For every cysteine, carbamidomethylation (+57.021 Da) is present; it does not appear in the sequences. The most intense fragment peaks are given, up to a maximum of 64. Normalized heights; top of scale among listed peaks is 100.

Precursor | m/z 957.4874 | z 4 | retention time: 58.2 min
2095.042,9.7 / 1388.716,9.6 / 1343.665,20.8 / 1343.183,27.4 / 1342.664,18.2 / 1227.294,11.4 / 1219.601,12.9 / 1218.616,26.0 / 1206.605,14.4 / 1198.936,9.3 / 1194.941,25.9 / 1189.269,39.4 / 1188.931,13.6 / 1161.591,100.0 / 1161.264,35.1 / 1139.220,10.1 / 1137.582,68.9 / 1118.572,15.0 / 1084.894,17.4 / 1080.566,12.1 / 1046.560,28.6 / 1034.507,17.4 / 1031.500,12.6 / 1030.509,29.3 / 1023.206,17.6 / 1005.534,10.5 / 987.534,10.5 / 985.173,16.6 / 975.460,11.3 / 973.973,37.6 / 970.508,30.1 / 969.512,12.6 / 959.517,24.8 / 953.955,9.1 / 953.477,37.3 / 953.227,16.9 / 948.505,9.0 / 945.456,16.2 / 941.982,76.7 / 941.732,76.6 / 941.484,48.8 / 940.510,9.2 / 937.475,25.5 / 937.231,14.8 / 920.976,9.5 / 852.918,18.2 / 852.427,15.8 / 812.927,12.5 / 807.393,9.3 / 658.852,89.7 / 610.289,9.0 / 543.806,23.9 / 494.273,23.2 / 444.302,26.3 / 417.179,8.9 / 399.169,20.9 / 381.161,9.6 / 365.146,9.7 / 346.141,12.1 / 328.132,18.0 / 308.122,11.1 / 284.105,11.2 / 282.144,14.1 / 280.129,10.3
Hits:
* M(ox)PTAGTDALLRPGAQATVIGWGNTDTEVPSFPDRLR (90%)
Chemical formula: C166H264N48O54S
Calculated monoisotopic mass: 3825.9108 Da
Matched intensity: 67%
Cleavages seen: 17 of 35
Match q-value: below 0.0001
Precursor neutral mass: 3825.920 Da
Order not shown by the fragments: A8-L9, L10-R11, P12-V18, G22-D25, T26-E27, P29-D33, R34-R36
Peak identities: y3 444.30; y8 987.53; y8++ 494.27; y9++ 543.81; y11++ 658.85; y15++ 852.43; y16++ 945.46; y17++ 973.97; y18++ 1030.51; y25++ 1342.66; y27+++ 985.17; y29+++ 1046.56; y30+++ 1084.89; y31+++ 1118.57; y32+++ 1137.58; y33+++ 1161.26; y34+++ 1194.94; y35+++ 1227.29; b3 346.14; b4 417.18; b20++ 969.51; y8-NH3 970.51; b3-CH4SO 282.14; b3-H2O 328.13; b4-H2O 399.17; precursor-CH4SO++++ 941.48; precursor-NH3++++ 953.23; precursor-CH4SO++++ isotope 941.73; precursor-CH4SO++++ 2nd isotope 941.98; precursor-NH3++++ isotope 953.48; y33+++ isotope 1161.59

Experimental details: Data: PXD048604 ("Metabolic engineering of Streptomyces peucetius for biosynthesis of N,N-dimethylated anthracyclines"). This one is from Streptomyces peucetius subsp. caesius. Proteolysis was carried out with trypsin. Fragmentation by HCD; spectra measured on Q Exactive HF.